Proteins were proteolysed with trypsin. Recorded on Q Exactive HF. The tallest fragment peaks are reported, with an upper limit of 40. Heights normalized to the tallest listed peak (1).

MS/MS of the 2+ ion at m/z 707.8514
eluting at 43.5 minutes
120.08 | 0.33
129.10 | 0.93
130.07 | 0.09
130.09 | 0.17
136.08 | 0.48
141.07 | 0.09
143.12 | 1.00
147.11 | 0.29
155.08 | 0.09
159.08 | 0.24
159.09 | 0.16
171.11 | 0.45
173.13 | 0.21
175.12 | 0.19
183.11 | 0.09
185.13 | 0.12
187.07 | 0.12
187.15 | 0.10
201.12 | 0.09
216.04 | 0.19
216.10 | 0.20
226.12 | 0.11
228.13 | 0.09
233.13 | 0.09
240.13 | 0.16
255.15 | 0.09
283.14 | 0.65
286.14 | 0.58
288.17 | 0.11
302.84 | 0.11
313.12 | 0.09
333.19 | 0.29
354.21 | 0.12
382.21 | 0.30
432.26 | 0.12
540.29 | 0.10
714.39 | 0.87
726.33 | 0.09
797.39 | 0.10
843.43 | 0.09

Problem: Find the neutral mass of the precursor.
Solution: Evaluating 2 × (m/z − 1.00728) gives 1413.688 Da.

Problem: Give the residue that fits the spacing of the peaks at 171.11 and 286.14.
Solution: Gap 115.03: aspartate (D), residue mass 115.03.

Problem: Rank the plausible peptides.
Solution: GIDASQEPGQVWK (0.99)

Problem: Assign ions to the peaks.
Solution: 129.10 = y1-H2O, 130.09 = y1-NH3, 141.07 = internal AS-H2O, 143.12 = a2, 147.11 = y1, 155.08 = internal PG, 159.08 = internal AS, 159.09 = immonium W, 171.11 = b2, 187.07 = internal DA, 216.10 = internal SQ, 228.13 = internal QV, 283.14 = internal PGQ, 286.14 = b3, 333.19 = y2, 382.21 = internal PGQV, 432.26 = y3, 714.39 = y6, 843.43 = y7

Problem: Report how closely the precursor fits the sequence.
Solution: Theoretical m/z 707.8517; mass error -0.4 ppm.

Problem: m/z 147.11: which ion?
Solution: For m/z 147.11, the assignment is y1: the last residue (K), charge 1+.

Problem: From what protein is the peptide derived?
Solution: Adenylate kinase (adk1, Q4WJ21, Aspergillus fumigatus), residues 237 to 249; the same sequence is also encoded elsewhere (other genes: 3).

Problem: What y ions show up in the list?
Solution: y1, y2, y3, y6 and y7.